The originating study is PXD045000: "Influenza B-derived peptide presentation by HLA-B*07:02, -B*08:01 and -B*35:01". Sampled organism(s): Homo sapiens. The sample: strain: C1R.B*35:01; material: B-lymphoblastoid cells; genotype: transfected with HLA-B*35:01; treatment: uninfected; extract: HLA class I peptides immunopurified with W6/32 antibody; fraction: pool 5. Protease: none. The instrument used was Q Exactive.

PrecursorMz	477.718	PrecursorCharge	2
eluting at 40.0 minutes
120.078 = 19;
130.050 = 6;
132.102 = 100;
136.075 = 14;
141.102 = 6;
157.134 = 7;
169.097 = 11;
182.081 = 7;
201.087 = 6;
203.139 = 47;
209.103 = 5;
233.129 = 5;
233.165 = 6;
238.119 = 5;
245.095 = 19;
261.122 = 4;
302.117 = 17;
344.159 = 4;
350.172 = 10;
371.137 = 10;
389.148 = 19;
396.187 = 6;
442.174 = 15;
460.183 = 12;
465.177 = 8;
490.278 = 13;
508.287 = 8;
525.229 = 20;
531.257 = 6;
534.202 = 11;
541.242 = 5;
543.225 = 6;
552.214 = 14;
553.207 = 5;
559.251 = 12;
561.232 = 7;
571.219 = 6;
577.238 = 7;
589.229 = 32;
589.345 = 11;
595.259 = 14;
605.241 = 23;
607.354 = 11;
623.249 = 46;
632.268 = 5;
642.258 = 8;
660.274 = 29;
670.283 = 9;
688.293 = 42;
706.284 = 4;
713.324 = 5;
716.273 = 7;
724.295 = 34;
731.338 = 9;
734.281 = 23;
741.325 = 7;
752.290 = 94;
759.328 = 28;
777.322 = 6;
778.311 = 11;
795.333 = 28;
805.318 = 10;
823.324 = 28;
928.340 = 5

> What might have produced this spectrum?
YPM[Oxidation]GSAEAL (prob. 98%)

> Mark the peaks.
132.102 -> y(1); 136.075 -> Y immonium; 201.087 -> int AE; 203.139 -> y(2); 233.129 -> a(2); 245.095 -> int PM[Oxidation]; 261.122 -> b(2); 302.117 -> int PM[Oxidation]G; 344.159 -> b(3)-64; 389.148 -> int PM[Oxidation]GS; 460.183 -> int PM[Oxidation]GSA; 465.177 -> b(4); 534.202 -> b(5)-18; 552.214 -> b(5); 559.251 -> b(6)-64; 589.229 -> int PM[Oxidation]GSAE; 605.241 -> b(6)-18; 623.249 -> b(6); 688.293 -> b(7)-64; 724.295 -> a(7); 734.281 -> b(7)-18; 752.290 -> b(7); 759.328 -> b(8)-64; 795.333 -> a(8); 805.318 -> b(8)-18; 823.324 -> b(8)

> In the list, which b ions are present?
b2, b4, b5, b6, b7 and b8.

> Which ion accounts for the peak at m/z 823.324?
m/z 823.324: b(8), the first 8 residues (YPMGSAEA), charge 1+.

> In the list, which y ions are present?
y1 and y2.

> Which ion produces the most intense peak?
At m/z 132.102: y(1), corresponding to the last residue (L), charge 1+.